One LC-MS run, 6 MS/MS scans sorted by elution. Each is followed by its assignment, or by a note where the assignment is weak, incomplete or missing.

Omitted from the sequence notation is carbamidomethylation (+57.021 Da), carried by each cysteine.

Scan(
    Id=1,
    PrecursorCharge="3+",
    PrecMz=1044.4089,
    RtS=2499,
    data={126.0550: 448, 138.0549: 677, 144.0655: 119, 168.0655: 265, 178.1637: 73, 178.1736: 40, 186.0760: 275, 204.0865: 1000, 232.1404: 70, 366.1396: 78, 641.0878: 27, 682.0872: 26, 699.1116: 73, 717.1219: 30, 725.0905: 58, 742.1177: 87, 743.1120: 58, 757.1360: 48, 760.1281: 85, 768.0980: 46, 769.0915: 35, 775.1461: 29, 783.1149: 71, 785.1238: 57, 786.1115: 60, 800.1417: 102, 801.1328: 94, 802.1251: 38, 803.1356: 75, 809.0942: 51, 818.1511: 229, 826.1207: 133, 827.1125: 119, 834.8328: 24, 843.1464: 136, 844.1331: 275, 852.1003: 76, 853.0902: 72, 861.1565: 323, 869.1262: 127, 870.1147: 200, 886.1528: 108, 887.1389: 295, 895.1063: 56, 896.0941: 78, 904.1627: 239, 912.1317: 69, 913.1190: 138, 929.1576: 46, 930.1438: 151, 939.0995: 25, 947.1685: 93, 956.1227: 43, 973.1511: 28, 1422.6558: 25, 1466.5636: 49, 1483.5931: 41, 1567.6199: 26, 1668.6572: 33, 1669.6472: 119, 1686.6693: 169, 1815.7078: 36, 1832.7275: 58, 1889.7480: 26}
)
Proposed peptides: no reliable match

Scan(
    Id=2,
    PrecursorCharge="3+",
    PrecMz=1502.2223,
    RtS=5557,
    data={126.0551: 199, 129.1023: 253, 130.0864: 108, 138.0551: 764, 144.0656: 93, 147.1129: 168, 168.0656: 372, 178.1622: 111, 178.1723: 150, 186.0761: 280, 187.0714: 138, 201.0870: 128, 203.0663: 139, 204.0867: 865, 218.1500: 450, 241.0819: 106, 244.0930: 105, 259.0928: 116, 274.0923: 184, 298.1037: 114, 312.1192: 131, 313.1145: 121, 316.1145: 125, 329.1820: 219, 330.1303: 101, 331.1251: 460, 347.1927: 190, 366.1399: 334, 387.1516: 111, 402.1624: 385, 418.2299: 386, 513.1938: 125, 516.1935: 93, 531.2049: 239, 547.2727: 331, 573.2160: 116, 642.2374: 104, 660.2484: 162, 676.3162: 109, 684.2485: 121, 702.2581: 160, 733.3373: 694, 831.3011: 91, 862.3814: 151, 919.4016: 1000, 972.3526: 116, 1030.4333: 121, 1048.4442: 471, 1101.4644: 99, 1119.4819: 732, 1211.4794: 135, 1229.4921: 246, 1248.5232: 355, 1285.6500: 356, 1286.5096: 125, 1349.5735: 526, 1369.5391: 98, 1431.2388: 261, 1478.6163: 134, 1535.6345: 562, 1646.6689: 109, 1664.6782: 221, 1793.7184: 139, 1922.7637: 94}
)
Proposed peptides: no confident match

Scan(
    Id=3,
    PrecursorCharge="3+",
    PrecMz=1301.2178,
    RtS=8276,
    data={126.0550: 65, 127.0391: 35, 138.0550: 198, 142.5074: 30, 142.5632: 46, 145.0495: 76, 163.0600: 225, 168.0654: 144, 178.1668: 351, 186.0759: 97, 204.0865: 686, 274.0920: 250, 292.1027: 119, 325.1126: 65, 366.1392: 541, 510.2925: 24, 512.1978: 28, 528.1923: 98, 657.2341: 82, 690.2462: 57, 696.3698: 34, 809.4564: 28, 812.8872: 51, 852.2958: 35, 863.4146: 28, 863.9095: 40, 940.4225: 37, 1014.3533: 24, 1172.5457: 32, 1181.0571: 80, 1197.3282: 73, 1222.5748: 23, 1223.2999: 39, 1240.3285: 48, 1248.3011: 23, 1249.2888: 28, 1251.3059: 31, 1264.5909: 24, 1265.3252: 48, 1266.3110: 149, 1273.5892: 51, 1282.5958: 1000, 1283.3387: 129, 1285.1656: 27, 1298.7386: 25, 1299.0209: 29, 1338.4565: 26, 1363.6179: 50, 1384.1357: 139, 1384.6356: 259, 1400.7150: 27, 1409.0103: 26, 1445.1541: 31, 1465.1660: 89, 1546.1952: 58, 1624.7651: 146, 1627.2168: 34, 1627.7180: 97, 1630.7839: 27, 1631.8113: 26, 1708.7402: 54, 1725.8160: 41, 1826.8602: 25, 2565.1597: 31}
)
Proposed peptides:
#1 YNGSLTTPNCDETVIWTVYK with an N-glycan of about 1541 Da, composition not settled	probable, 90%
Identified fragments: {"138.0550": "HexNAc fragment", "168.0654": "HexNAc-2H2O", "186.0759": "HexNAc-H2O", "204.0865": "HexNAc", "366.1392": "HexHexNAc", "510.2925": "y4", "528.1923": "Hex2HexNAc", "696.3698": "y5", "809.4564": "y6", "812.8872": "y13++", "863.4146": "y14++", "863.9095": "y14++ M+1", "1181.0571": "Y0++", "1282.5958": "Y1++", "1384.1357": "Y2++", "1384.6356": "Y2++ M+1", "1465.1660": "Y3++", "1546.1952": "Y4++", "1624.7651": "y13", "1627.2168": "Y5++", "1627.7180": "Y5++ M+1", "1725.8160": "y14", "1826.8602": "y15"}

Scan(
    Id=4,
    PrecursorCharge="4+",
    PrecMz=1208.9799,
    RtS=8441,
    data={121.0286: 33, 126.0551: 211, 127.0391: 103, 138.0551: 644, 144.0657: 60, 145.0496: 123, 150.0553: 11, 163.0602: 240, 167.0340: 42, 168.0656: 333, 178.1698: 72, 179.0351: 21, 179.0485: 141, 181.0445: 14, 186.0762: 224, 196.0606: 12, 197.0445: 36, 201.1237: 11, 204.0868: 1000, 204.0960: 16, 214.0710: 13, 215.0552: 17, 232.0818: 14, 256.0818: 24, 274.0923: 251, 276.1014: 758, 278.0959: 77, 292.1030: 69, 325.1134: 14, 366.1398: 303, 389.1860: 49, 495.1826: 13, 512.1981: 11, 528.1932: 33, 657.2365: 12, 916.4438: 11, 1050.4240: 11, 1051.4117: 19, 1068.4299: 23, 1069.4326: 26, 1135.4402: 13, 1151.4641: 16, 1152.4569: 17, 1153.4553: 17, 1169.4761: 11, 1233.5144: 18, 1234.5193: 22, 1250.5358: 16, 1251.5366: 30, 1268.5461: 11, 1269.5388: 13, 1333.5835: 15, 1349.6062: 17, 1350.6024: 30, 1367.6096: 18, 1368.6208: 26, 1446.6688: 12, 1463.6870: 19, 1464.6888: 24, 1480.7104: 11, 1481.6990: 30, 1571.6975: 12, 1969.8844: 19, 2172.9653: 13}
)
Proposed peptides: unassigned

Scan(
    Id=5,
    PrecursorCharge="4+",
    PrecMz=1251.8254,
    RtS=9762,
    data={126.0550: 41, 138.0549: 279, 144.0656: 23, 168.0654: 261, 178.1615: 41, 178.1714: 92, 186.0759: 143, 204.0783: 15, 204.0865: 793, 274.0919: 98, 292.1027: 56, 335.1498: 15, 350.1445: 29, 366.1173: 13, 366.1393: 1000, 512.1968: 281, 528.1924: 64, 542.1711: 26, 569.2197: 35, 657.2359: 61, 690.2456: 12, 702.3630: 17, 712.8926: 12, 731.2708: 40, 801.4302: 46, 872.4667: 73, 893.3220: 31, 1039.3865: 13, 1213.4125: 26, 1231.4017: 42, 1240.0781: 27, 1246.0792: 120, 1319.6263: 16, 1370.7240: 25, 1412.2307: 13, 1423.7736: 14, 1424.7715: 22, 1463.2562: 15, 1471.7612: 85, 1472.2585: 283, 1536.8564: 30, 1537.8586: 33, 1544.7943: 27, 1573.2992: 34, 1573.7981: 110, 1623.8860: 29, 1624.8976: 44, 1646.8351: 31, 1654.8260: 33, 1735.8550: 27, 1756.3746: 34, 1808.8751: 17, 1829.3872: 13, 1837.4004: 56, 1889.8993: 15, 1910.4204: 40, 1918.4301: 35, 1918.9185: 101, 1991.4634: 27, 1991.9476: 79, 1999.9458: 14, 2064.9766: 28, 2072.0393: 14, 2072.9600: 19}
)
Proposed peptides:
#1 AAPYWIVAPQNLVLSPGEN[+2262.8143]GTLICR isolated at M+2	probable, 90%
Monoisotopic mass: 5001.2357 Da | Protein's organism: Mus musculus
Identified fragments: {"138.0549": "HexNAc fragment", "144.0656": "HexNAc fragment", "168.0654": "HexNAc-2H2O", "186.0759": "HexNAc-H2O", "204.0865": "HexNAc", "274.0919": "NeuAc-H2O", "292.1027": "NeuAc", "335.1498": "y2", "366.1393": "HexHexNAc", "512.1968": "HexHexNAcFuc", "528.1924": "Hex2HexNAc", "657.2359": "HexHexNAcNeuAc", "702.3630": "b6", "801.4302": "b7", "872.4667": "b8", "1423.7736": "b13", "1424.7715": "b13 M+1", "1471.7612": "Y1++", "1472.2585": "Y1++ M+1", "1536.8564": "b14", "1537.8586": "b14 M+1", "1544.7943": "Y1+Fuc++", "1573.2992": "Y2++", "1573.7981": "Y2++ M+1", "1623.8860": "b15", "1624.8976": "b15 M+1"}

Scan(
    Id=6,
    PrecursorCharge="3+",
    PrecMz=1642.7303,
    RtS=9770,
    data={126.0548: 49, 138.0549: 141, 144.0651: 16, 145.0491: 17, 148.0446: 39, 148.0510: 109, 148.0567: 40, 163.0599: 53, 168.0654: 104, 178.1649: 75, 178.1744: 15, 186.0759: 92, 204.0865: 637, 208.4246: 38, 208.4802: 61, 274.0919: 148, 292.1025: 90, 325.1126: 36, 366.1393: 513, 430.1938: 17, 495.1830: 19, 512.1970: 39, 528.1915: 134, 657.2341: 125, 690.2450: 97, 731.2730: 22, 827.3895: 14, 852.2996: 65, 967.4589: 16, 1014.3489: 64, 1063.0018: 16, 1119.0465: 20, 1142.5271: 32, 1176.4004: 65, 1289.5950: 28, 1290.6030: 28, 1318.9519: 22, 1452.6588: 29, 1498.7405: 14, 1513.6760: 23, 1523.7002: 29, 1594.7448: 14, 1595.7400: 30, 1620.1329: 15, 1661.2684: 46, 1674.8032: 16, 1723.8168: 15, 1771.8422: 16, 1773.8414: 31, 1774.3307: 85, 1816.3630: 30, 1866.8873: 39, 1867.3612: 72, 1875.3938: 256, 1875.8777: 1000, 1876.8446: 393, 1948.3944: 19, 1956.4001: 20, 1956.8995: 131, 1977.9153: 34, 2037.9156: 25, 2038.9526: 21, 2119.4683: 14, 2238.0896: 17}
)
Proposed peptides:
#1 SNLDPSNVDSLFYAAQSSQVLSGCEISVSNETK with an N-glycan of about 1379 Da, composition not settled, taking the precursor as the M+1 isotope peak	probable, 90%
Identified fragments: {"138.0549": "HexNAc fragment", "144.0651": "HexNAc fragment", "168.0654": "HexNAc-2H2O", "186.0759": "HexNAc-H2O", "204.0865": "HexNAc", "366.1393": "HexHexNAc", "430.1938": "b4", "528.1915": "Hex2HexNAc", "827.3895": "b8", "1142.5271": "b11", "1289.5950": "b12", "1290.6030": "b12 M+1", "1452.6588": "b13", "1523.7002": "b14", "1594.7448": "b15", "1773.8414": "Y0++", "1774.3307": "Y0++ M+1", "1875.3938": "Y1++"}

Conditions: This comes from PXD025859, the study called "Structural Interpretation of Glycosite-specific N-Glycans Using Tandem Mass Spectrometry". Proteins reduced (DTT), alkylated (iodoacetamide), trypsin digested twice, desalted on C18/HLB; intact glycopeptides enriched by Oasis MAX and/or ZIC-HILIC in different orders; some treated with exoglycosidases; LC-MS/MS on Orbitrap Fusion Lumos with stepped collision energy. Experimental condition: organism: Mus musculus; material: brain; treatment: untreated; extract: C18 desalting, MAX then HILIC glycopeptide enrichment. The sample was digested using trypsin. MS instrument: Orbitrap Fusion Lumos | fragmentation: HCD.